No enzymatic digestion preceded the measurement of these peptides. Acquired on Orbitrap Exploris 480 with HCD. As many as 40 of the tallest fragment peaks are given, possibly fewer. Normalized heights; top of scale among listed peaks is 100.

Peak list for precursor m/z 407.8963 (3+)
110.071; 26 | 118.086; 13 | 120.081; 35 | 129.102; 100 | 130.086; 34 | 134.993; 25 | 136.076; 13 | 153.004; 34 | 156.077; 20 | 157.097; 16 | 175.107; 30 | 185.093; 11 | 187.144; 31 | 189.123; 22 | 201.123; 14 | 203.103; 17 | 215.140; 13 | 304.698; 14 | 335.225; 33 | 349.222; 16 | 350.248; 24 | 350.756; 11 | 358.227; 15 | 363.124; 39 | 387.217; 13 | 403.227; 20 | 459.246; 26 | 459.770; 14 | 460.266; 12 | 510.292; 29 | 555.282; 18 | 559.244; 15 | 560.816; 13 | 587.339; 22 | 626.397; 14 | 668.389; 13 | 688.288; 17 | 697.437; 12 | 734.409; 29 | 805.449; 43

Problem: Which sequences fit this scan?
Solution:
1. TTTLAFKFRH [high]

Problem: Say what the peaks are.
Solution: immonium H 110.07 | immonium F 120.08 | y1 156.08 | a2 175.11 | b2-H2O 185.09 | b2 203.10 | y6^2+ 403.23 | y3 459.25 | y7^2+ 459.77 | y8^2+ 510.29 | y9^2+ 560.82 | y4 587.34 | y5 734.41 | y6 805.45

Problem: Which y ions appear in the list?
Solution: y1, y3, y4, y5, y6, y7, y8 and y9.

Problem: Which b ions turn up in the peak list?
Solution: b2.

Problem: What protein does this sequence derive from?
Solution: Proteasome subunit beta type-5 (PSMB5, P28074, Homo sapiens), residues 60 to 69.